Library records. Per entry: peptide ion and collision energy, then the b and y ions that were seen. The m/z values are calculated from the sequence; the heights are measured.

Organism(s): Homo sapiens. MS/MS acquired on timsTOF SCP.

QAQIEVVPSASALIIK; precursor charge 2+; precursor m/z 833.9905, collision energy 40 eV
200.1030 25 b2
260.1969 34 y2
328.1616 100 b3
373.2809 19 y3
441.2456 64 b4
486.3650 30 y4
557.4021 23 y5
570.2882 35 b5
644.4341 30 y6
669.3566 89 b6
715.4713 18 y7
768.4250 63 b7
802.5033 17 y8
865.4778 15 b8
899.5560 99 y9
952.5098 22 b9
998.6245 58 y10
1023.5469 10 b10
1097.6929 20 y11
1226.7355 45 y12
1339.8196 19 y13
1467.8781 14 y14

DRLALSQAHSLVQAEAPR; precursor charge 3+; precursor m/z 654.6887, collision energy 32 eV
428.2378 52 b8++
496.7672 100 b9++
543.2885 37 y5
554.2989 86 y10++
569.3406 32 b5
646.3595 66 b12++
671.3471 35 y6
697.3628 57 y13++
745.9073 51 b14++
770.4155 51 y7
784.4312 49 b7
810.4286 61 b15++
845.9654 67 y16++
855.4683 42 b8
883.4996 50 y8
970.5316 85 y9

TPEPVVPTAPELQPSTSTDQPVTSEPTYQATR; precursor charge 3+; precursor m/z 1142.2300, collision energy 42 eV
276.1666 22 y2
347.2037 65 y3
425.2031 26 b4
475.2623 25 y4
524.2715 36 b5
623.3399 56 b6
638.3256 47 y5
675.3384 100 y12++
720.3926 22 b7
739.3677 26 y13++
739.3734 22 y6
796.8812 45 y14++
821.4404 24 b8
836.4261 39 y7
847.4050 29 y15++
892.4775 33 b9
941.4449 37 y17++
965.4687 30 y8
1033.4873 36 y19++
1052.5007 32 y9
1118.5729 23 b11
1153.5483 8 y10
1231.6569 4 b12
1267.1063 40 y23++
1302.6249 26 y24++
1349.6696 15 y12
1359.7155 14 b13
1401.6750 28 y26++

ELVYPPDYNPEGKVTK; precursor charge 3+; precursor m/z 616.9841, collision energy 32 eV
243.1339 33 b2
248.1605 39 y2
342.2024 46 b3
379.7240 100 y7++
505.2657 41 b4
518.2771 33 y9++
532.3453 34 y5
575.7906 55 y10++
624.3170 25 y11++
672.8433 74 y12++
699.3712 42 b6
754.3750 32 y13++
758.4407 40 y7
814.3981 23 b7
872.4836 26 y8
1035.5470 21 y9
1150.5739 52 y10
1247.6266 25 y11

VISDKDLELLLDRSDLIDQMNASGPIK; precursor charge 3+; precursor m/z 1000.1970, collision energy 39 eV
414.2711 99 y4
501.3031 100 y5
543.3137 58 b5
572.3402 43 y6
817.4236 67 y8
856.9569 78 b15++
945.4822 52 y9
1228.6387 92 y22++

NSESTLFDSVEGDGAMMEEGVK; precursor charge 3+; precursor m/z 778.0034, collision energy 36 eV
331.1248 73 b3
412.1880 46 y7++
418.1569 59 b4
432.2453 30 y4
519.2045 22 b5
561.2878 57 y5
632.2886 47 b6
692.3284 100 y6
779.3570 43 b7
823.3688 53 y7
850.8607 54 y16++
894.3840 21 b8
894.4059 45 y8
951.4274 33 y9
981.4160 23 b9
1080.4844 26 b10
1123.4758 42 y11
1252.5184 22 y12

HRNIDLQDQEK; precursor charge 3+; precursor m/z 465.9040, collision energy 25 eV
276.1554 34 y2
318.6642 100 b5++
375.2063 40 b6++
404.2140 30 y3
408.2102 22 b3
439.2356 27 b7++
496.7491 74 b8++
519.2409 44 y4
521.2943 27 b4
625.2996 49 b10++
629.8229 44 y10++
636.3212 43 b5
647.2995 30 y5
749.4053 24 b6
760.3835 29 y6
875.4105 32 y7
877.4639 33 b7

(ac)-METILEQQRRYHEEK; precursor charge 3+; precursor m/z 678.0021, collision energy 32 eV
303.1009 99 b2
404.1486 65 b3
664.3430 10 b10++
705.3203 63 y5
758.3868 64 y11++
814.9288 82 y12++
865.4526 100 y13++
929.9739 55 y14++
943.4467 66 b14++

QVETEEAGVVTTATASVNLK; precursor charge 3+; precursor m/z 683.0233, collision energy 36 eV
374.2398 66 y3
458.2245 22 b4
473.3082 43 y4
560.3402 77 y5
587.2672 61 b5
631.3774 85 y6
716.3098 78 b6
732.4250 100 y7
787.3469 86 b7
803.4622 62 y8
844.3683 61 b8
904.5098 54 y9
943.4367 56 b9
1005.5575 62 y10